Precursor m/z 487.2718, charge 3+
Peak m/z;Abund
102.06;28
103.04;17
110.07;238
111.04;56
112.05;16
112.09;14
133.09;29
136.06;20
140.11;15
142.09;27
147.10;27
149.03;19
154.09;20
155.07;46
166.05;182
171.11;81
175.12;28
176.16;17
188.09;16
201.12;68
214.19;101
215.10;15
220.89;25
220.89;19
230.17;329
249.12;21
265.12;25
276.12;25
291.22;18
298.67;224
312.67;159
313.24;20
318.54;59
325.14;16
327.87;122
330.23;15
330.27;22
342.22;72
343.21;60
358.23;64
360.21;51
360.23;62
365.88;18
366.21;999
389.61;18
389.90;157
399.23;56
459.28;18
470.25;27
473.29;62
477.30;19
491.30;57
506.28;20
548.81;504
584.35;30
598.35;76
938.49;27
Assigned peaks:
- 166.05: y1 +M[Oxidation]
- 265.12: y2 +V
- 358.23: b1 +[TMT6plex]-Q
- 312.67: b3++ +EH
- 491.30: b4++ +K[TMT6plex]
- 548.81: b5++ +D
- 598.35: b6++ +V
- 201.12: y2-CH4SO
- 470.25: b2-NH3
- 330.23: a1
- 459.28: a2
- 102.06: imm(E)
- 110.07: imm(H)
- 230.17: intact tag
Peptide call: [TMT6plex]-QEHK[TMT6plex]DVVM[Oxidation]
Probability: 0.99
PTMs: a TMT 6/10/11-plex tag on the N-terminus, a TMT 6/10/11-plex tag on K4 and oxidation on M8; Formula: C57[13C]8H108N14[15N]2O19S; Theoretical neutral mass: 1458.7906 Da; Error: +2.0 ppm; Share of listed intensity explained: 39%; Bonds covered: 6 of 7; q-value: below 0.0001; Protein: Glial fibrillary acidic protein (Gfap, P03995); Residues: 423-430; Organism: Mus musculus

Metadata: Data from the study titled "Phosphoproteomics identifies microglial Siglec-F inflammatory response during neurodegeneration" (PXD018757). The sample was sourced from Mus musculus. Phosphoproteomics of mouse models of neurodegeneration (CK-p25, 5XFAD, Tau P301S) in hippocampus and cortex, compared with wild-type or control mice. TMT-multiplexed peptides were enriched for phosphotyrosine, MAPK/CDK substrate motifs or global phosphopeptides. The sample: method: TMT labelled, phosphopeptide enrichment, LC-MS/MS. Protease: trypsin. Fragmentation: HCD.